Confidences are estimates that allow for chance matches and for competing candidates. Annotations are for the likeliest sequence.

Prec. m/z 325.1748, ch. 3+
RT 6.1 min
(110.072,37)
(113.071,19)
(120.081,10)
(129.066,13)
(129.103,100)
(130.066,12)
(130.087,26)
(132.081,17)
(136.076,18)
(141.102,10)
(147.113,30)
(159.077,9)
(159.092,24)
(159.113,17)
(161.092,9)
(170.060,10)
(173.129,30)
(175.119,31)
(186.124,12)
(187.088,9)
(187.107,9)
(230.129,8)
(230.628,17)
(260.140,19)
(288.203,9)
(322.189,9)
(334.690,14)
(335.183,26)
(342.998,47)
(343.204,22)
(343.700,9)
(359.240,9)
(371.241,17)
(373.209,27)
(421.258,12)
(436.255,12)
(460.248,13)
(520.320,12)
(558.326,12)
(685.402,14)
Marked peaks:
  129.103 y1-H2O
  130.087 y1-NH3
  147.113 y1
  159.092 immonium W
  187.107 y3(2+)
  260.140 a2
  334.690 y6-H2O(2+)
  335.183 y6-NH3(2+)
  343.700 y6(2+)
  373.209 y3
  558.326 y5
Peptide matches:
  TWQGKPEK, probability 0.95
Mods: none; Molecular formula: C44H68N12O13; Error: -0.3 ppm; Intensity explained: 39%; Bond coverage: 4 of 7; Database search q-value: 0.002; Residues the ladder does not order: T1-W2, G4-K5, P6-E7

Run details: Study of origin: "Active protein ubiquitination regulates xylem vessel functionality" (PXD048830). Organism(s): Arabidopsis thaliana. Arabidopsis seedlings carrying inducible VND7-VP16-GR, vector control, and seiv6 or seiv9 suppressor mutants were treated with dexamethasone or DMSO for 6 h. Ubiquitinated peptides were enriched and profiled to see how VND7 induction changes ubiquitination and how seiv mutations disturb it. Sample details: material: seedling; treatment: dexamethasone (DEX); dose: 10 uM; time: 6 h; medium: Murashige and Skoog medium; extract: ubiquitin remnant (K-ε-GG) peptide immunoprecipitation. Cleavage enzyme: trypsin. Recorded with HCD fragmentation (instrument: Q Exactive Plus).